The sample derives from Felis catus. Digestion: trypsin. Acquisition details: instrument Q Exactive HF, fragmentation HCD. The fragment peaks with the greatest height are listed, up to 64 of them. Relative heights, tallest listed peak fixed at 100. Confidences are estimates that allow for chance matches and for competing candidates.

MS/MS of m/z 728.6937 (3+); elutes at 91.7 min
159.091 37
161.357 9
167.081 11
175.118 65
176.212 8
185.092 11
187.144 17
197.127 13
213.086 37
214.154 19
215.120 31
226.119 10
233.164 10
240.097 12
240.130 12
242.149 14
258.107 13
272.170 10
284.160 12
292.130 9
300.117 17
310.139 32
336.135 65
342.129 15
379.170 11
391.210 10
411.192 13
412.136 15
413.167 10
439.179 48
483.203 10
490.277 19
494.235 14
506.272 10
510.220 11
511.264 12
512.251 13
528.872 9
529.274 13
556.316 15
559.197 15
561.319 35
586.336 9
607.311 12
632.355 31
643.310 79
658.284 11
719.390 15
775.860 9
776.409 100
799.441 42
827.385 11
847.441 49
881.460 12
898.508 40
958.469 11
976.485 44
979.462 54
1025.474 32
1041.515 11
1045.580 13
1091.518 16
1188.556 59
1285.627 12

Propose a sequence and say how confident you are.
#1 QIWTLEQPPDEAGSAAVCLR	very strong

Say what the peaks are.
- imm W, 159.091
- y1, 175.118
- internal-PD-CO, 185.092
- internal-PD, 213.086
- a2, 214.154
- internal-QP, 226.119
- internal-EQ-H2O, 240.097
- b2, 242.149
- internal-EQ, 258.107
- internal-PPD, 310.139
- internal-PDE, 342.129
- y3, 391.210
- internal-PDEA, 413.167
- internal-PPDE, 439.179
- y4, 490.277
- internal-PPDEA, 510.220
- b4-H2O, 511.264
- b4-NH3, 512.251
- b4, 529.274
- y5, 561.319
- y6, 632.355
- y13++, 643.310
- y7, 719.390
- y8, 776.409
- y9, 847.441
- b7-H2O, 881.460
- y10-H2O, 958.469
- y10, 976.485
- y11, 1091.518
- y12, 1188.556
- y13, 1285.627